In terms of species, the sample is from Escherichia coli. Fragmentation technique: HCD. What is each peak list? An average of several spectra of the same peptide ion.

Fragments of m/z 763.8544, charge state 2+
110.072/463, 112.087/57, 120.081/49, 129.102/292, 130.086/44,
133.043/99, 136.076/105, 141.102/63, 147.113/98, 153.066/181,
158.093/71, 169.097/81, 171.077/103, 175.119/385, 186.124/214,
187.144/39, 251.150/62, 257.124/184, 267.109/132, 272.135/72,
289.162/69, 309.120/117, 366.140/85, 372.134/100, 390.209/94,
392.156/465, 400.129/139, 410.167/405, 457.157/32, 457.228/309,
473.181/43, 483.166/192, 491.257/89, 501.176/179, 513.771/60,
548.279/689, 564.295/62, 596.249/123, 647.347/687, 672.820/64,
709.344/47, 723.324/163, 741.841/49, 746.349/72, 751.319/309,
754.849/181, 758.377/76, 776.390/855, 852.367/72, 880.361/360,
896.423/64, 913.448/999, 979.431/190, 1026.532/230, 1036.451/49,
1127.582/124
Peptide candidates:
* Q(-17.03)AGC(+57.02)TLHEVGTTNR, 99%
Order not shown by the fragments: Q1-A2, G3-C4
Identified fragments: 913.448 = y8+; 776.390 = y7+; 548.279 = y5+; 647.347 = y6+; 110.072 = imm. H; 175.119 = y1+; 880.361 = b8+; 457.228 = y8++; 751.319 = b7+; 1026.532 = y9+; 483.166 = b5-H2O+; 979.431 = b9+; 754.849 = precursor-H2O++; 501.176 = b5+; 723.324 = a7+; 400.129 = b4+; 267.109 = internal HE; 1127.582 = y10+; 596.249 = b6-H2O+; 372.134 = a4+; 133.043 = imm. C(cam); 390.209 = y3+; 491.257 = y4+; 758.377 = y7-H2O+; 852.367 = a8+; 272.135 = y2-NH3+; 158.093 = y1-NH3+; 289.162 = y2+; 672.820 = y12++; 896.423 = y8-NH3+; 251.150 = internal LH; 564.295 = y10++; 513.771 = y9++; 112.087 = imm. R-NH3; 1036.451 = b10+; 473.181 = a5+